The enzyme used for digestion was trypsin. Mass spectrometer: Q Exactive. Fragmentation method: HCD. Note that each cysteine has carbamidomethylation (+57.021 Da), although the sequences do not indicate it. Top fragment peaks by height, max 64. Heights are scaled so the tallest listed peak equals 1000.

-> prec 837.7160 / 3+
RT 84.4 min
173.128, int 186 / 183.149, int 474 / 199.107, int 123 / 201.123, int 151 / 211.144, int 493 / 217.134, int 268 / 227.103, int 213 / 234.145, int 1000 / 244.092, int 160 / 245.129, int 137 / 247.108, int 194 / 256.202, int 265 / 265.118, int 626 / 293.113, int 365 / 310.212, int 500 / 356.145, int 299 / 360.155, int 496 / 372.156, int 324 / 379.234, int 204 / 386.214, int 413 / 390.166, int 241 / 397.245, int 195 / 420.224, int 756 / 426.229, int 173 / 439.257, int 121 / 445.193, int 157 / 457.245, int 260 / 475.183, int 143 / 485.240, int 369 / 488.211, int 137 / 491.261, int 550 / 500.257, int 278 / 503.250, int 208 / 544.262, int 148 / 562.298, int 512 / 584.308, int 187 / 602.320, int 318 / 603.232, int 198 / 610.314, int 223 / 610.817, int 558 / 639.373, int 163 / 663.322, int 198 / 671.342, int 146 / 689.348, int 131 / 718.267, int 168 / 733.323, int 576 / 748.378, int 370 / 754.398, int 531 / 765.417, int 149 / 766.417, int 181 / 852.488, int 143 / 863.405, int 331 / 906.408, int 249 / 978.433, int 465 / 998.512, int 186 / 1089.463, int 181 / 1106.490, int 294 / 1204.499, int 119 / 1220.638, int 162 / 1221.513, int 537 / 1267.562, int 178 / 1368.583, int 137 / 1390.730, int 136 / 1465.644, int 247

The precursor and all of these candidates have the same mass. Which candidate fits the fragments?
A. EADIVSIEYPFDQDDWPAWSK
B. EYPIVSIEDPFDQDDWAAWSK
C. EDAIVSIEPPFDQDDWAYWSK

(B)
b and y ions matched: 3 for A, 17 for B and 2 for C.

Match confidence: 99%
Peak assignments: y2 +SK 234.15, y3 +W 420.22, y4 +A 491.26, y5 +A 562.30, y6 +W 748.38, y7 +D 863.41, y8 +D 978.43, y9 +Q 1106.49, y10 +D 1221.51, y11 +F 1368.58, y12 +P 1465.64, y12 2+ 733.32, b2 +EY 293.11, b3 +P 390.17, b4 +I 503.25, b5 +V 602.32, b6 +S 689.35, y9-NH3 1089.46, y10-NH3 1204.50, b3-H2O 372.16, b4-H2O 485.24, b5-H2O 584.31, b6-H2O 671.34, a2 265.12, internal SI-CO 173.13, internal PI-CO 183.15, internal SI 201.12, internal PI 211.14, internal PF-CO 217.13, internal DQ 244.09, internal PF 245.13, internal PIV 310.21, internal DPF 360.16, internal PIVS 397.25, internal SIED 445.19, internal DPFD 475.18, internal PFDQ 488.21, internal PIVSIE 639.37, internal PFDQDD 718.27